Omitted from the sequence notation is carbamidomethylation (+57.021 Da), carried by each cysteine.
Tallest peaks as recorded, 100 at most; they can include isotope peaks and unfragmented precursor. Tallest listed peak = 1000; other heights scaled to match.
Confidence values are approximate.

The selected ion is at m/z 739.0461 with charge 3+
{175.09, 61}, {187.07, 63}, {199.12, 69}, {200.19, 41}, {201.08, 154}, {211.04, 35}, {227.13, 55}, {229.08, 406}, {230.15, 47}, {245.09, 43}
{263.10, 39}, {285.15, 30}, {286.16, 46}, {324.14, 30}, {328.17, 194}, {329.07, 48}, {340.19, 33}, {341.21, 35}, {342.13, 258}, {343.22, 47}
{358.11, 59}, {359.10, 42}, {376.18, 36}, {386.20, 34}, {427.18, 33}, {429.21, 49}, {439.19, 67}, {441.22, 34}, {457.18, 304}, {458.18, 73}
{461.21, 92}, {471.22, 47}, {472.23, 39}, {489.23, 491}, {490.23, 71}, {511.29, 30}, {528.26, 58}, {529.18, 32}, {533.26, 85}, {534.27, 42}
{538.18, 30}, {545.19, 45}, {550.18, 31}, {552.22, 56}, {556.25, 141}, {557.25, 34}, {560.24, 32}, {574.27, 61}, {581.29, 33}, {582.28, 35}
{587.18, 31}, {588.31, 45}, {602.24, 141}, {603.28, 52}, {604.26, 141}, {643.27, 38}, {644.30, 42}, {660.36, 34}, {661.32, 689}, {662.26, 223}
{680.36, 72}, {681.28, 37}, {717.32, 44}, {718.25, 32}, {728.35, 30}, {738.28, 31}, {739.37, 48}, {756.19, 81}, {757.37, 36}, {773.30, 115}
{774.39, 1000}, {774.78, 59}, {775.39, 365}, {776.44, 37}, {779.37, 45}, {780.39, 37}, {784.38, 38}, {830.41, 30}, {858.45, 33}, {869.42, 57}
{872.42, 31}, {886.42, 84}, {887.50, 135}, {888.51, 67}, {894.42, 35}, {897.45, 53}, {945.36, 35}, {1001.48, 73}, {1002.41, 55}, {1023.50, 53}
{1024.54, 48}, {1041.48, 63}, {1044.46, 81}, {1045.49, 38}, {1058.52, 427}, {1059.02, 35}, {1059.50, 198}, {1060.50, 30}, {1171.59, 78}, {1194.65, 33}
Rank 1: VEVEVPEDFIGNIIGDLNSR
Probability: 99%
Alternative assignments: none found
Mods: none
Formula: C97H155N25O34
Precursor mass error: -0.2 ppm
Bond coverage: 15 of 19
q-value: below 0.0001
Protein: Elongation factor G 1 (fusA1, Q118Z3)
Neutral mass: 2214.116 Da
Residues the ladder does not order: V1-E2, P6-E7, I10-G11, N18-S19
Identified fragments: 175.09 [y1], 376.18 [y3], 489.23 [y4], 604.26 [y5], 661.32 [y6], 774.39 [y7], 887.50 [y8], 1001.48 [y9], 1171.59 [y11], 717.32 [y13^2], 830.41 [y15^2], 229.08 [b2], 328.17 [b3], 457.18 [b4], 556.25 [b5], 897.45 [b8], 1044.46 [b9], 358.11 [y3-H2O], 471.22 [y4-H2O], 643.27 [y6-H2O], 644.30 [y6-NH3], 211.04 [b2-H2O], 439.19 [b4-H2O], 201.08 [a2], 773.30 [y14-NH3^2 or y14-H2O^2], 1058.52 [y10 or y19^2], 458.18 [b4 isotope], 490.23 [y4 isotope], 557.25 [b5 isotope], 662.26 [y6 isotope], 888.51 [y8 isotope], 1002.41 [y9 isotope], 1045.49 [b9 isotope]

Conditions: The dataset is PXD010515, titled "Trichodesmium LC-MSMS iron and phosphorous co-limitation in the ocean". Sampled organism(s): Trichodesmium erythraeum IMS101. Experimental condition: strain: IMS101. The digesting enzyme was trypsin. Mass spectrometer: Orbitrap Fusion. Low-resolution MS/MS; allow 0.5 m/z on fragment masses.